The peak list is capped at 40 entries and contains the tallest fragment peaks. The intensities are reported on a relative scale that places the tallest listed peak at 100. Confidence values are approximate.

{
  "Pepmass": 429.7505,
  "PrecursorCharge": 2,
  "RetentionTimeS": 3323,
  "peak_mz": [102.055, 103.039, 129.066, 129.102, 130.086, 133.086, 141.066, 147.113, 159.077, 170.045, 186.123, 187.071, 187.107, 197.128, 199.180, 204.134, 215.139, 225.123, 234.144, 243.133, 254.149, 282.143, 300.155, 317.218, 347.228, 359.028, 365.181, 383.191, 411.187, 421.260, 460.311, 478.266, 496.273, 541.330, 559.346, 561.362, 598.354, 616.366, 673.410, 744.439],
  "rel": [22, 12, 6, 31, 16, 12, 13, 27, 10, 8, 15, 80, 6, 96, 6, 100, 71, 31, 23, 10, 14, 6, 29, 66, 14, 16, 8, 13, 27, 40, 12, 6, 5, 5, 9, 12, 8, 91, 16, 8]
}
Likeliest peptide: ELGEILGK
Confidence: very high
PTMs: none; Molecular formula: C38H67N9O13; Monoisotopic mass: 857.4858 Da; Mass error: +0.7 ppm; Cleavages seen: 5 of 7
Annotated peaks: 102.055 is a1, 129.102 is y1-H2O, 130.086 is y1-NH3, 147.113 is y1, 159.077 is int(GE-CO), 186.123 is y2-H2O, 187.071 is int(GE), 187.107 is y2-NH3, 204.134 is y2, 215.139 is a2, 225.123 is b2-H2O, 243.133 is b2, 282.143 is b3-H2O, 300.155 is b3, 317.218 is y3, 411.187 is b4-H2O, 541.330 is y5-H2O, 559.346 is y5, 598.354 is y6-H2O, 616.366 is y6

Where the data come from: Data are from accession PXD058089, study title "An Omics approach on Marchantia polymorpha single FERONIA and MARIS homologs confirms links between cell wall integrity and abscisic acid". Taxon: Marchantia polymorpha. Conditions of this sample: run type: fraction series; material: thallus with rhizoids; pooled conditions: Tak-1, Tak-2, Mpfer-1, Mpmri-1; extract: strong cation exchange fractionation; fraction: SCX fraction 6. The peptides come from proteins digested with trypsin. How were the spectra acquired? On Q Exactive Plus, using HCD.